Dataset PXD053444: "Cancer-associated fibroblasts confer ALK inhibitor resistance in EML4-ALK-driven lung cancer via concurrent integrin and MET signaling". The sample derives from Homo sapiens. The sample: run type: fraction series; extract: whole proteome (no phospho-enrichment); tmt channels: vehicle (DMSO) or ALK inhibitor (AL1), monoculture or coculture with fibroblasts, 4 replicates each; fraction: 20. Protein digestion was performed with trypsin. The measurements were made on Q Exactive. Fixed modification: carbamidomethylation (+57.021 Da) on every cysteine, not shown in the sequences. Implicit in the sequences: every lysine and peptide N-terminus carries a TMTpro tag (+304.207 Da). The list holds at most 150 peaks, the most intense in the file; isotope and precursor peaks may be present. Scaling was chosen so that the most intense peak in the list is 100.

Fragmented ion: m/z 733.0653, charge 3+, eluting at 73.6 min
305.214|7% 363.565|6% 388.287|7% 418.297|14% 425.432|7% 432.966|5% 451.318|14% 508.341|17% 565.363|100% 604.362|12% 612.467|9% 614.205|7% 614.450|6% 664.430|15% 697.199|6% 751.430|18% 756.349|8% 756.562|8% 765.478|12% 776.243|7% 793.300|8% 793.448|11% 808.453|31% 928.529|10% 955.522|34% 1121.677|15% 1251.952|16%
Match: IADFGFSNEFTVGGK (very strong)
Molecular formula: C89[13C]14H155N19[15N]4O29 | Error: +1.3 ppm | Bond coverage: 10 of 14 | From protein: MAP/microtubule affinity-regulating kinase 3 (MARK3, P27448) | Position in protein: 194-208 | Stretches of unproven order: A2-D3, S7-F10
Explained peaks: 565.363 -> y3+; 955.522 -> b6+; 808.453 -> b5+; 751.430 -> b4+; 508.341 -> y2+; 664.430 -> y4+; 451.318 -> y1+; 418.297 -> b1+; 765.478 -> y5+; 604.362 -> b3+; 305.214 -> cleaved tag